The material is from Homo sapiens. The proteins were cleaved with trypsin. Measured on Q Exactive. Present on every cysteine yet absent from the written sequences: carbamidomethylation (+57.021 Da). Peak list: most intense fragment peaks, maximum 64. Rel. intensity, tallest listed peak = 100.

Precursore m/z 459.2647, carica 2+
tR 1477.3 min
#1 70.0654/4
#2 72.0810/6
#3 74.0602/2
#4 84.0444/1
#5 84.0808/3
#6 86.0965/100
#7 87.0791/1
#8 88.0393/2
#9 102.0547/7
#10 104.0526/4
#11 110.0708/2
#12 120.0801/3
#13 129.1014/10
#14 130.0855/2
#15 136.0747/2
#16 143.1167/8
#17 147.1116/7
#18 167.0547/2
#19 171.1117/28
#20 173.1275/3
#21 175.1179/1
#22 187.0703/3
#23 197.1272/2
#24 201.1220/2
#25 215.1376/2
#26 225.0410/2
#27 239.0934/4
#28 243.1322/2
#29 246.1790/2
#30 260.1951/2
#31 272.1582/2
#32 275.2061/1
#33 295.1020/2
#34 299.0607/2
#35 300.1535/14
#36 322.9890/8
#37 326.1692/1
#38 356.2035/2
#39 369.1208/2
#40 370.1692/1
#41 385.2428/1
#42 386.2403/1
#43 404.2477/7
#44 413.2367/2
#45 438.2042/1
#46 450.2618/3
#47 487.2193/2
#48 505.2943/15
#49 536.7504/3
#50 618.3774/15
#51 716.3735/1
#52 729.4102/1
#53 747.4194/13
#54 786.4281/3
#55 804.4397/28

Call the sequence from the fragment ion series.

From precursor m/z 459.2647 and charge 2+, the neutral mass comes to 916.515 Da.

y series, reading in from the C-terminus, initial value water plus a proton (19.018):
y1 147.1116: +128.0938 = K
y2 246.1790: +99.0674 = V
y4 404.2477: +158.0687 = a gap consistent with A + S, or G + T
y5 505.2943: +101.0466 = T
y6 618.3774: +113.0831 = L/I
y7 747.4194: +129.0420 = E
y8 804.4397: +57.0203 = G
What is left from the last y ion to MH+: 113.08 = L/I

From the N-terminus, the b series, with one proton (1.007) as its origin:
b2 171.1117: +170.1044 = a gap consistent with A + V, or G + L/I
b3 300.1535: +129.0418 = E
b4 413.2367: +113.0832 = L/I

That gives LGELT<gap 158.0687>VK; these steps do not settle the rest. Mass does not tell L from I, so L stands for either.

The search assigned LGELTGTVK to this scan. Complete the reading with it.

158.0687 = GT (calculated 158.069)
Its calculated mass is 916.523 Da, and the precursor gives 916.515.

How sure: near certain, 99%
Fragment assignments: 86.10 -> imm(L/I), 804.44 -> y8, 171.11 -> b2, 618.38 -> y6, 505.29 -> y5, 300.15 -> b3, 747.42 -> y7, 129.10 -> y1-18, 143.12 -> a2, 102.05 -> imm(E), 147.11 -> y1, 404.25 -> y4, 72.08 -> imm(V), 84.08 -> imm(K-17), 450.26 -> precursor-18^2, 187.07 -> internal GE, 786.43 -> y8-18, 173.13 -> internal TV-28, 246.18 -> y2, 413.24 -> b4, 272.16 -> a3, 130.09 -> y1-17, 215.14 -> internal LT, 201.12 -> internal TV, 243.13 -> internal EL, 74.06 -> imm(T), 197.13 -> internal LT-18, 729.41 -> y7-18, 84.04 -> imm(E-18), 386.24 -> y4-18, 385.24 -> a4